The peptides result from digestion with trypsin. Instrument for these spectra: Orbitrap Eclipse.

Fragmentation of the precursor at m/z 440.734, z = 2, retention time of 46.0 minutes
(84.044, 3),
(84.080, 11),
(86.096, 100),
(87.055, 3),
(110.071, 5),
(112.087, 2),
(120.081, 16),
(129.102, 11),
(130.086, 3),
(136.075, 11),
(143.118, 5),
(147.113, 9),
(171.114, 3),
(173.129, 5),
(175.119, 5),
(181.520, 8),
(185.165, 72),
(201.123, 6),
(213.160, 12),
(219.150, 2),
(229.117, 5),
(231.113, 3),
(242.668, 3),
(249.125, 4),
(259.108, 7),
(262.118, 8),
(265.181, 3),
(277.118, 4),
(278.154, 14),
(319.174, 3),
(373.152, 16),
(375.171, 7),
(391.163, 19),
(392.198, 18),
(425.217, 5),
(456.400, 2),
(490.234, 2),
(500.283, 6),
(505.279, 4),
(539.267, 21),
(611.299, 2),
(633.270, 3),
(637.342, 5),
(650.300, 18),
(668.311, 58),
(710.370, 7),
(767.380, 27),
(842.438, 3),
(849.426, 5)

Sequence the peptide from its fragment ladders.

The precursor m/z of 440.734 at charge 2+ translates to a neutral mass of 879.453 Da.

From the C-terminus, the y series, with water plus one proton (19.018) as its origin:
y1 147.113: +128.095 = K
y2 278.154: +131.041 = M
y3 392.198: +114.044 = N
y4 539.267: +147.069 = F
y5 668.311: +129.044 = E
y6 767.380: +99.069 = V
Last y ion to whole peptide (MH+): 113.08 = L/I

The assignment is LVEFNMK, and calculation gives its mass as 879.452 Da. Telling L from I takes more than these masses.

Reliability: confident, 99%
Fragment ions:
- y1, 147.113
- y2, 278.154
- y3, 392.198
- y4, 539.267
- y5, 668.311
- y6, 767.380
- b2, 213.160
- y1-H2O, 129.102
- y1-NH3, 130.086
- y3-NH3, 375.171
- y5-H2O, 650.300
- a2, 185.165
- internal VE-CO, 201.123
- internal VE, 229.117
- internal EF-CO, 249.125
- internal EF-H2O, 259.108
- internal FN, 262.118
- internal EF, 277.118
- internal EFN-H2O, 373.152
- internal EFN, 391.163
- internal VEFN, 490.234
- imm(E-H2O), 84.044
- imm(K-NH3), 84.080
- imm(L/I), 86.096
- imm(N), 87.055
- imm(F), 120.081